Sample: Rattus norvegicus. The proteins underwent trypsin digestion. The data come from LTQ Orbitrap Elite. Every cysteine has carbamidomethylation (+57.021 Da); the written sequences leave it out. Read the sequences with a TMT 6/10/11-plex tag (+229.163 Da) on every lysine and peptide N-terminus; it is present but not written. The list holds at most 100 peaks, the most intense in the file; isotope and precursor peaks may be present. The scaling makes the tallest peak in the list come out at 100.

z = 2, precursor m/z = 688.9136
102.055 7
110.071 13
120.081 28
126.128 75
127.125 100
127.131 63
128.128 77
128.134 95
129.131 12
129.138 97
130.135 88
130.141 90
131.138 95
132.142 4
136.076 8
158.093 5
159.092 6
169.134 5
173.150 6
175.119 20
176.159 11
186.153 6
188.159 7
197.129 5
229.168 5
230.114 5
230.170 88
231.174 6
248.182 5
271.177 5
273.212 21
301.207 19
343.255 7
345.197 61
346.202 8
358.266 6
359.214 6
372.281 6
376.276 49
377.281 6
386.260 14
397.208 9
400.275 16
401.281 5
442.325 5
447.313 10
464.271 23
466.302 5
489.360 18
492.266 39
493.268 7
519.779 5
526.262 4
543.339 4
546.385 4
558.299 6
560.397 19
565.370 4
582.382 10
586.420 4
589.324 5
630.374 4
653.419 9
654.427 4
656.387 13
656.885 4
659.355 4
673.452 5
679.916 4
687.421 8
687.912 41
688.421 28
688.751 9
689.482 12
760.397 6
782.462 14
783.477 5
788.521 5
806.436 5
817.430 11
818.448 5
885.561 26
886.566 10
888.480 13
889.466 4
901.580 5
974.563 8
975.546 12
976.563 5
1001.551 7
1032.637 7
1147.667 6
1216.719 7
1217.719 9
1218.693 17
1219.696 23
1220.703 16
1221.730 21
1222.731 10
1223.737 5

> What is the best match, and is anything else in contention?
DFPVEAIK
Confidence in the match: very high

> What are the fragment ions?
376.28: y1 | 489.36: y2 | 560.40: y3 | 885.56: y6 | 1032.64: y7 | 345.20: b1 | 492.27: b2 | 589.32: b3 | 817.43: b5 | 1001.55: b7 | 358.27: y1-H2O | 464.27: a2 | 397.21: int. PVEA | 102.06: imm. E | 120.08: imm. F | 230.17: tag ion | 126.13: reporter ion | 127.13: reporter ion | 127.13: reporter ion | 128.13: reporter ion | 128.13: reporter ion | 129.13: reporter ion | 129.14: reporter ion | 130.14: reporter ion | 130.14: reporter ion | 131.14: reporter ion | 132.14: reporter ion iso1 | 231.17: tag ion iso1 | 346.20: b1 iso1 | 377.28: y1 iso1 | 493.27: b2 iso1 | 886.57: y6 iso1

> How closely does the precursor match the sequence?
The expected m/z is 688.9131, making the error +0.7 ppm.

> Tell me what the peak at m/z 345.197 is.
That's b1 at m/z 345.197, in other words the first residue (D), charge 1+.

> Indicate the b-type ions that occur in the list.
b1, b2, b3, b5 and b7.